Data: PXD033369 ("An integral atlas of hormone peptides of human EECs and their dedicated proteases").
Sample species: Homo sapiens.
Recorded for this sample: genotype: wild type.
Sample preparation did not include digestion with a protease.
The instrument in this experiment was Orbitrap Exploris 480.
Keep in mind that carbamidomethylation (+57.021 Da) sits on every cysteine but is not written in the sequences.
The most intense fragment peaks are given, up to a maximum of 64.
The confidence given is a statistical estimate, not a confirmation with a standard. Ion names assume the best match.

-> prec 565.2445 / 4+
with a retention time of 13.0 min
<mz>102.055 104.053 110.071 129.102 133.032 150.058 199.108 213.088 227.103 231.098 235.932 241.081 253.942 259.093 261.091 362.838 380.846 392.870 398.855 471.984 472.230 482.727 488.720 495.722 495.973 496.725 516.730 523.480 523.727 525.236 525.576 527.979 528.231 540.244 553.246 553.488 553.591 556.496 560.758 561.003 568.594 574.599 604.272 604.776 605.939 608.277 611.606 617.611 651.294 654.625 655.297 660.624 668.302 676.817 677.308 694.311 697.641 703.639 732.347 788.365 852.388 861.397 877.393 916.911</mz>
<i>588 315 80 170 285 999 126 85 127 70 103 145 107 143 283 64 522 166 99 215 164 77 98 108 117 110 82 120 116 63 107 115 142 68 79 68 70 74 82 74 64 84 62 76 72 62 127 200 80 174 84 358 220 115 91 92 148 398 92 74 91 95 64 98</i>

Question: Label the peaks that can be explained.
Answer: 150.058 -> y1 +M | 227.103 -> b2 +PE | 496.725 -> b9++ | 540.244 -> b10++ +S | 604.272 -> b11++ +Q | 668.302 -> b12++ +Q | 732.347 -> b13++ +K | 861.397 -> b15++ +EE | 574.599 -> b15+++ | 617.611 -> b16+++ +E | 660.624 -> b17+++ +E | 703.639 -> b18+++ +E | 261.091 -> y2-H2O | 788.365 -> b14-NH3++ | 852.388 -> b15-H2O++ | 916.911 -> b16-H2O++ | 199.108 -> a2 | 231.098 -> internal-EE-CO | 241.081 -> internal-EE-H2O | 259.093 -> internal-EE | 102.055 -> imm E | 104.053 -> imm M | 110.071 -> imm H | 604.776 -> b11++ isotope

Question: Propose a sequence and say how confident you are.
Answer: PEGKGEQEHSQQKEEEEEM, probability 99%

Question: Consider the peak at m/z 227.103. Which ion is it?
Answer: The peak at m/z 227.103 belongs to b2, i.e. the first 2 residues (PE), charge 1+.

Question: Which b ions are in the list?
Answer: b2, b9, b10, b11, b12, b13, b15, b16, b17 and b18.

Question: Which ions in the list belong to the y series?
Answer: y1.

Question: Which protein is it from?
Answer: Chromogranin-A (CHGA, P10645), residues 291 to 309.